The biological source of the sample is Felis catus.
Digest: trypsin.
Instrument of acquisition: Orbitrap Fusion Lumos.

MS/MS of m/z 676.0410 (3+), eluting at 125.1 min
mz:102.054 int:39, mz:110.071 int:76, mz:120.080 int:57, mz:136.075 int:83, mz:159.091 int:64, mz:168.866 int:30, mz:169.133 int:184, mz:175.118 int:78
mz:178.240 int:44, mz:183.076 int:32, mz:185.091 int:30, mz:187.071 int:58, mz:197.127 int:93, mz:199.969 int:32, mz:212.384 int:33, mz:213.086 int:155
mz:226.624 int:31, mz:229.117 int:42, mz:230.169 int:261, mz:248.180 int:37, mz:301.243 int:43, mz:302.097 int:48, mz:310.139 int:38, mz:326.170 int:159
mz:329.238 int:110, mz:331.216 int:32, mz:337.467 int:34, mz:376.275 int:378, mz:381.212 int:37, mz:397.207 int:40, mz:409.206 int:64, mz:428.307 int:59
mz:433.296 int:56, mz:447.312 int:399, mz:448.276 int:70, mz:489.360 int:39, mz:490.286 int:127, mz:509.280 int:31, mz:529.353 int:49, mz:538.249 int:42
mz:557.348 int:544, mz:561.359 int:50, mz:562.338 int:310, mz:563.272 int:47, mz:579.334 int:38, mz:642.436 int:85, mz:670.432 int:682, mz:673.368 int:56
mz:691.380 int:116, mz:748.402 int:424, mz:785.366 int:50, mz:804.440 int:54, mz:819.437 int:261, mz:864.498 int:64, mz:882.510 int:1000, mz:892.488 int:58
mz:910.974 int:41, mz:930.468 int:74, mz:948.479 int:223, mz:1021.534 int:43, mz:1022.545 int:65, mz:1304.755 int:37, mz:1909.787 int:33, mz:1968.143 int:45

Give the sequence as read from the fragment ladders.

Neutral precursor mass: 2025.101 Da, from m/z 676.0410 at charge 3+.

With water plus a proton (19.018) as the starting point, the y ladder from the C-terminus reads:
y1 376.275: +357.257 = K(+229.16)
y2 447.312: +71.037 = A
y3 562.338: +115.026 = D
y4 691.380: +129.042 = E
y5 748.402: +57.022 = G
y6 819.437: +71.035 = A
y7 948.479: +129.042 = E
Intact peptide (MH+) less the final y ion: 1077.63 = a gap, not read here

b fragments, read from the N-terminus, starting with one proton (1.007):
b1 329.238: +328.231 = V with the terminal +229.16
b2 428.307: +99.069 = V
b3 557.348: +129.041 = E
b4 670.432: +113.084 = L/I
b6 882.510: +212.078 = a gap (could be D + P, in either order)

Across the two ladders, b 882.510 to the complement of y 948.479: 196.13 = a gap (could be P + V, in either order)

That gives (+229.16)-VVEL[212.078][196.13]EAGEDAK(+229.16); these steps do not settle the rest. Read L as L or I.

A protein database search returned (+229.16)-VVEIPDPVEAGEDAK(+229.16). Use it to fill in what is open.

- PD: calculated 212.080, observed 212.078
- PV: calculated 196.121, observed 196.13
Its calculated mass is 2025.104 Da, and the precursor gives 2025.101.

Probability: 0.99
What each peak is:
ion	m/z
E immonium	102.054
internal-PV-28	169.133
internal-PD-28	185.091
internal-GE	187.071
internal-PV	197.127
internal-PD	213.086
internal-VE	229.117
tag ion	230.169
a1	301.243
internal-GED	302.097
internal-PDP	310.139
internal-IPD	326.170
b1	329.238
y1	376.275
internal-PVEA	397.207
internal-PDPV	409.206
b2	428.307
y2	447.312
a3	529.353
internal-PDPVE	538.249
b3	557.348
y3	562.338
a4	642.436
b4	670.432
y4-18	673.368
y4	691.380
y5	748.402
y6	819.437
b6-18	864.498
b6	882.510
y7-18	930.468
y7	948.479